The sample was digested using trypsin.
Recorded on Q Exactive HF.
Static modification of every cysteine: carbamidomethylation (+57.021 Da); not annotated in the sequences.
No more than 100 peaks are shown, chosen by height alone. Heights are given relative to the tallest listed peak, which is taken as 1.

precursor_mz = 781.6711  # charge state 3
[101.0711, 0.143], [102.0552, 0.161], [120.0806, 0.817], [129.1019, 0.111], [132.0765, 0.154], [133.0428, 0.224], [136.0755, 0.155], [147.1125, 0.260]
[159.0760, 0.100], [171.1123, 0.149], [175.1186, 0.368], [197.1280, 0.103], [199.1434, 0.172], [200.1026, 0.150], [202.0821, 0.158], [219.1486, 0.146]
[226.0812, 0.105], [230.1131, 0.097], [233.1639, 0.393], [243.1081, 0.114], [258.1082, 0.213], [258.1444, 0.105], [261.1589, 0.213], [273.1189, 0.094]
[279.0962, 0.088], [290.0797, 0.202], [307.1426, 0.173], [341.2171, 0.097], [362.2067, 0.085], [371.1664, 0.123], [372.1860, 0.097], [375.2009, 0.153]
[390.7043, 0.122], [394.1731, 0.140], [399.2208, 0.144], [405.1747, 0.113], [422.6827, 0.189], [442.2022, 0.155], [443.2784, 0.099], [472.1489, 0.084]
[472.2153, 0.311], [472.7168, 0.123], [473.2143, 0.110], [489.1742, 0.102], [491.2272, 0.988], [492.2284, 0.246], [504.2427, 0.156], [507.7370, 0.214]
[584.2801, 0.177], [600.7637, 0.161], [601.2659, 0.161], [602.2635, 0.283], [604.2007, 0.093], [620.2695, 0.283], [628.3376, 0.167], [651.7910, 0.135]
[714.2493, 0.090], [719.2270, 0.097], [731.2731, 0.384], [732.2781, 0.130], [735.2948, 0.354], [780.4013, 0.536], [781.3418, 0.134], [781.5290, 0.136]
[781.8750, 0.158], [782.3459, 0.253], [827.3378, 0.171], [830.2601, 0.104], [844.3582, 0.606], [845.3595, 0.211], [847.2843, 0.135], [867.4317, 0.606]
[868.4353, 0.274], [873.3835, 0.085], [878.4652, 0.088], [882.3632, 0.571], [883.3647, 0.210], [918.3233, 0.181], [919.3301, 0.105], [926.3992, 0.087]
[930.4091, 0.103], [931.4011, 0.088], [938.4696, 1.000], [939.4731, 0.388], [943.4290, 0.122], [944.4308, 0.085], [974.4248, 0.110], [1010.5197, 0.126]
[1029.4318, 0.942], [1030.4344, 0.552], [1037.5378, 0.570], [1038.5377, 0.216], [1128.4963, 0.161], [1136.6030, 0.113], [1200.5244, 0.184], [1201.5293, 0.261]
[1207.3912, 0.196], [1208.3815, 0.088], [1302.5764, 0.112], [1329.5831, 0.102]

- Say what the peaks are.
  imm(Q) = 101.0711, imm(E) = 102.0552, imm(F) = 120.0806, imm(C(cam)) = 133.0428, y1+ = 175.1186, b2+ = 200.1026, int VAS = 258.1444, y2-NH3+ = 273.1189, y6++ = 390.7043, int EVVA = 399.2208, b4-NH3+ = 472.1489, b4+ = 489.1742, y4+ = 584.2801, b5+ = 604.2007, b7-NH3+ = 830.2601, b7+ = 847.2843, y7+ = 867.4317, y7+ 13C = 868.4353, b8+ = 918.3233, b8+ 13C = 919.3301, y8+ = 938.4696, y8+ 13C = 939.4731, y9+ = 1037.5378, y9+ 13C = 1038.5377, y10+ = 1136.6030, b10+ = 1207.3912

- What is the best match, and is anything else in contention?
  AQCEDENACEVVASPVFFDR (99%)

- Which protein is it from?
  Collagen alpha-1(XV) chain-like (LOC116299675, A0A6P8IAL6, Actinia tenebrosa), residues 185 to 204.

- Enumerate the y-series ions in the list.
  y1, y4, y6, y7, y8, y9 and y10.